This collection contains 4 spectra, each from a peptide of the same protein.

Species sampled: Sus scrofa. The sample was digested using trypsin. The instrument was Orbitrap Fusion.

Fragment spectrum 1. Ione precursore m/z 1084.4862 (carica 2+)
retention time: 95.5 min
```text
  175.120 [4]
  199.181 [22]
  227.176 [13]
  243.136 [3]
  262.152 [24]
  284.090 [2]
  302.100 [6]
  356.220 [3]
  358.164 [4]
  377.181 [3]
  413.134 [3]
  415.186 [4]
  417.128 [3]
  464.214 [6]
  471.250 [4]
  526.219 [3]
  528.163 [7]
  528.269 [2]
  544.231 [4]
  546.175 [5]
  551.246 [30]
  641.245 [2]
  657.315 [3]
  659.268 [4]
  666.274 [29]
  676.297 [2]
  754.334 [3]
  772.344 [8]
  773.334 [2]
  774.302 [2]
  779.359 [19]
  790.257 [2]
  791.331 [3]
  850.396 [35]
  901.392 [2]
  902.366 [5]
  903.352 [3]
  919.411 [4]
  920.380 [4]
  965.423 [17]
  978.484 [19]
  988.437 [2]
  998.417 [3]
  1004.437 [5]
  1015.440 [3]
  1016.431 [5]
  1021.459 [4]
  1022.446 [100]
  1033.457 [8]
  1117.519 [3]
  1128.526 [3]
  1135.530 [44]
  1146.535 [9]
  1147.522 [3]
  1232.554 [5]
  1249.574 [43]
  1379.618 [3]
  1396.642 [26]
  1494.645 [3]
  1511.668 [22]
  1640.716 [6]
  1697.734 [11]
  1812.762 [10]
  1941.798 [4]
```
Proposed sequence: LLEDGEDFNLGDALDSSN[Deamidated]SR
P(correct): 99%
Could also be: none found
Fragment annotation: {"y1": 175.120, "a2": 199.181, "b2": 227.176, "internal LE": 243.136, "y2": 262.152, "internal EDG-H2O": 284.090, "internal EDG": 302.100, "b3": 356.220, "internal LED": 358.164, "y3": 377.181, "internal LEDG": 415.186, "internal DGED": 417.128, "y4": 464.214, "b4": 471.250, "b5": 528.269, "y5": 551.246, "b6": 657.315, "y6": 666.274, "b7-H2O": 754.334, "b7": 772.344, "y7": 779.359, "y8": 850.396, "b8-H2O": 901.392, "b8": 919.411, "y9": 965.423, "y10-H2O": 1004.437, "b9-H2O": 1015.440, "b9-NH3": 1016.431, "y10": 1022.446, "b9": 1033.457, "y11-H2O": 1117.519, "b10-H2O": 1128.526, "y11": 1135.530, "b10": 1146.535, "y12-NH3": 1232.554, "y12": 1249.574, "y13-NH3": 1379.618, "y13": 1396.642, "y14-NH3": 1494.645, "y14": 1511.668, "y15": 1640.716, "y16": 1697.734, "y17": 1812.762, "y18": 1941.798}

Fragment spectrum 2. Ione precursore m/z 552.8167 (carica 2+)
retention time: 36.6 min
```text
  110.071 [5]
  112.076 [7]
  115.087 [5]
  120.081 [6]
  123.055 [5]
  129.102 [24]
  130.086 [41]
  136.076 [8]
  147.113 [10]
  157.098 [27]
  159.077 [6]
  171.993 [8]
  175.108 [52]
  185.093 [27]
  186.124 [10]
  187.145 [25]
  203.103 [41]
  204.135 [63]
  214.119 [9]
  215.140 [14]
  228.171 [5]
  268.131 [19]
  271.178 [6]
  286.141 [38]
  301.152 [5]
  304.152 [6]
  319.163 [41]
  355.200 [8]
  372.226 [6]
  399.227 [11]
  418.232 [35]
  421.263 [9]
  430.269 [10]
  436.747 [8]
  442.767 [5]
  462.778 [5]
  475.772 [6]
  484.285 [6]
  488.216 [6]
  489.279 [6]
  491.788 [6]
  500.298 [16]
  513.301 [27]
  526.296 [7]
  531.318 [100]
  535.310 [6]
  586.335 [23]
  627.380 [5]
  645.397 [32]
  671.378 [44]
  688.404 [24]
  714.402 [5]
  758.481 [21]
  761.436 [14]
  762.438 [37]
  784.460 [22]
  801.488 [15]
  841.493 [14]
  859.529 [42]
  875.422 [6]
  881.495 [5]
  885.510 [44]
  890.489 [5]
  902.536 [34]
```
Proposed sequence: TTTLR[Deamidated]LVDGK
P(correct): 90%
Could also be: none found
Fragment annotation: {"y1-H2O": 129.102, "y1-NH3": 130.086, "y1": 147.113, "a2": 175.108, "b2-H2O": 185.093, "y2-H2O": 186.124, "internal TL-CO": 187.145, "b2": 203.103, "y2": 204.135, "internal TL": 215.140, "internal LR[Deamidated]": 271.178, "b3-H2O": 286.141, "y3-H2O": 301.152, "b3": 304.152, "y3": 319.163, "internal TLR[Deamidated]": 372.226, "b4-H2O": 399.227, "y4": 418.232, "y8-H2O(2+)": 442.767, "y5-H2O": 513.301, "y5": 531.318, "y6-NH3": 671.378, "y6": 688.404, "y7-NH3": 784.460, "y7": 801.488, "y8-NH3": 885.510, "y8": 902.536}

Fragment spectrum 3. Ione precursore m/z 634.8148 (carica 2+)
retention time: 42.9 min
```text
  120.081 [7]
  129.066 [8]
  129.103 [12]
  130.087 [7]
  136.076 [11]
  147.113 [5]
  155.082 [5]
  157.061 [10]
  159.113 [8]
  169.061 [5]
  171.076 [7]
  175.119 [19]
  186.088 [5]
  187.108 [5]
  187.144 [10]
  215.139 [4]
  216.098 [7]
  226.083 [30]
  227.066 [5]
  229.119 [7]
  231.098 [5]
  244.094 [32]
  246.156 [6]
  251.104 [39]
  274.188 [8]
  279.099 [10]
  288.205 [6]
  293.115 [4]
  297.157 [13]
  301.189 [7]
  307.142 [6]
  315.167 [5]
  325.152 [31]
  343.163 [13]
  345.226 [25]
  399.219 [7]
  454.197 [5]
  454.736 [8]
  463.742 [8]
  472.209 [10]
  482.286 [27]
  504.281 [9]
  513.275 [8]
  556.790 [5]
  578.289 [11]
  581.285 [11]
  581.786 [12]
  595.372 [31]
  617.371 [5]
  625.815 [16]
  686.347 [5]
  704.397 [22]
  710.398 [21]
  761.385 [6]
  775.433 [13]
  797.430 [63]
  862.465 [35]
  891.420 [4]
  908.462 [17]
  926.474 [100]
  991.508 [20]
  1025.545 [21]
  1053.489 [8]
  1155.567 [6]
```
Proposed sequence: [Formyl]-QSVESDIHGLR
P(correct): 85%
Could also be: none found
Fragment annotation: {"a1": 129.066, "b1": 157.061, "internal SV-CO": 159.113, "y1": 175.119, "internal SV": 187.108, "a2": 216.098, "b2-H2O": 226.083, "b2-NH3": 227.066, "internal VE": 229.119, "b2": 244.094, "y2": 288.205, "a3": 315.167, "b3-H2O": 325.152, "b3": 343.163, "y3": 345.226, "y7(2+)": 399.219, "b4-H2O": 454.197, "y8-H2O(2+)": 454.736, "y8(2+)": 463.742, "b4": 472.209, "y4": 482.286, "y9(2+)": 513.275, "y10(2+)": 556.790, "y5": 595.372, "prec-H2O(2+)": 625.815, "y6": 710.398, "y7": 797.430, "y8-H2O": 908.462, "y8": 926.474, "y9": 1025.545}

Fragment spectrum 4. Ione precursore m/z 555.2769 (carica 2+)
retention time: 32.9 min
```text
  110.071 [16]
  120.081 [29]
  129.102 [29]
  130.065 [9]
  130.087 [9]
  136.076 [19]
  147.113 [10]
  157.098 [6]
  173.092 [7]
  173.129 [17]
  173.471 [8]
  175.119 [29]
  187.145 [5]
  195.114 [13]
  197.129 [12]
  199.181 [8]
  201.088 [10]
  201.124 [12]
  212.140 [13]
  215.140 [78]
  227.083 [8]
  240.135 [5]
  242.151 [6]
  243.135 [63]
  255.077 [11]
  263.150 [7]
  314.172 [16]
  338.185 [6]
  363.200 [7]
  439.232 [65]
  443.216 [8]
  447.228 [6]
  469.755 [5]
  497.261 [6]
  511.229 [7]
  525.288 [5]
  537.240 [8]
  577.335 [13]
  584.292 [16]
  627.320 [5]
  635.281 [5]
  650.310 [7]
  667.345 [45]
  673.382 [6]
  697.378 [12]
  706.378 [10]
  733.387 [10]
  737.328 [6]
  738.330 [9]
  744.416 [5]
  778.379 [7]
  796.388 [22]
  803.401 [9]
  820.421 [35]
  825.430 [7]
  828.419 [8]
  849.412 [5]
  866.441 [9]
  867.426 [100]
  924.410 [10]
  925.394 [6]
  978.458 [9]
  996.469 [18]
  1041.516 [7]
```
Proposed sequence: LEAEIN[Deamidated]TYR
P(correct): 98%
Could also be: none found
Fragment annotation: {"imm. Y": 136.076, "internal EA-CO": 173.092, "y1": 175.119, "internal EA": 201.088, "a2": 215.140, "b2": 243.135, "b3": 314.172, "y2": 338.185, "y3": 439.232, "b4": 443.216, "y5": 667.345, "y6-H2O": 778.379, "y6": 796.388, "y7-H2O": 849.412, "y7": 867.426, "y8-H2O": 978.458, "y8": 996.469}

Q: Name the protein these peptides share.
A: Keratin 18 (KRT18, A0A5G2RBD3).

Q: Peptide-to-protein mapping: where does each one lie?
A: QSVESDIHGLR (169-179), LEAEINTYR (372-380), LLEDGEDFNLGDALDSSNSR (382-401), TTTLRLVDGK (407-416).

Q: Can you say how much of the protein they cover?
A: 50 of 429 residues, which is 12%.